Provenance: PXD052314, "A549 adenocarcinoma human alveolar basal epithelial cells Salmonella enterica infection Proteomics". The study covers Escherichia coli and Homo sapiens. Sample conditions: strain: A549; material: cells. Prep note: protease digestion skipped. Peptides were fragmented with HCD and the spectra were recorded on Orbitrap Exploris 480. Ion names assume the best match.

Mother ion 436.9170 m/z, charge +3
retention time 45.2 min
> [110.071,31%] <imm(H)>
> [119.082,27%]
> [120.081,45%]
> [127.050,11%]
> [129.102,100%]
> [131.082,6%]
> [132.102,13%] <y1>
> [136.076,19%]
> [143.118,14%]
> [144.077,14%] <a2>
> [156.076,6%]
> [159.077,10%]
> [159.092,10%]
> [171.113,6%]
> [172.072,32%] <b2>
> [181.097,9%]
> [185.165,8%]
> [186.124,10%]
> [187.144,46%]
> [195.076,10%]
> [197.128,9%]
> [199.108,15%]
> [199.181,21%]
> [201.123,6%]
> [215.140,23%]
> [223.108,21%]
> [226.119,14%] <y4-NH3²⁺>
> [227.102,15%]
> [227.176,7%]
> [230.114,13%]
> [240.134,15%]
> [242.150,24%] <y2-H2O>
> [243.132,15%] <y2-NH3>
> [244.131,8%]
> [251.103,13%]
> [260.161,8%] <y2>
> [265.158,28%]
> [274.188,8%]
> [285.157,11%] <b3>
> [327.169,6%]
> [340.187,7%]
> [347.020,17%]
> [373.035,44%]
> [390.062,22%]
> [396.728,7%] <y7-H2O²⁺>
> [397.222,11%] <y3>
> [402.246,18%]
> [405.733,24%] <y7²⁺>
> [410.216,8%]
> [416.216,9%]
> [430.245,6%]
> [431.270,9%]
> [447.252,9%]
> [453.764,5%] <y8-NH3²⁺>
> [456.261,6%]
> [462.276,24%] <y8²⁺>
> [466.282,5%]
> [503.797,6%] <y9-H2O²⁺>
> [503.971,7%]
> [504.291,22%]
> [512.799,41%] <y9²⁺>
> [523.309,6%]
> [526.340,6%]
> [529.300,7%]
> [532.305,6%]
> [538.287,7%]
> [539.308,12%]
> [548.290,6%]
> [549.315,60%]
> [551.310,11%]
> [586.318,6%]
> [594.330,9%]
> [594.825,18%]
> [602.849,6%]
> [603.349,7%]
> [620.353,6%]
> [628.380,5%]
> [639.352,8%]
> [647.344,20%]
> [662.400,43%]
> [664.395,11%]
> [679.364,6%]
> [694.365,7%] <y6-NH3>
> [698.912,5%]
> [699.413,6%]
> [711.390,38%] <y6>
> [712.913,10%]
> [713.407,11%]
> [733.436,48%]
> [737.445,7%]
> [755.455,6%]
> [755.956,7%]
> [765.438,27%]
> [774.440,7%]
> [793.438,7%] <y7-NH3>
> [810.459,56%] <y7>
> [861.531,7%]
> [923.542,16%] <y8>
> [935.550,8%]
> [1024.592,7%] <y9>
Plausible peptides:
1) NGLTLVSRAHQL - very high
PTMs: none | Formula: C56H97N19O17 | Theoretical neutral mass: 1307.7310 Da | Matched intensity: 26%
Probably co-isolated: TQTDKALFNRL, 3+, precursor 436.24. Ions: b2 230.114, y3 402.246, y4 549.315, y5 662.400, y6 733.436, y7 861.531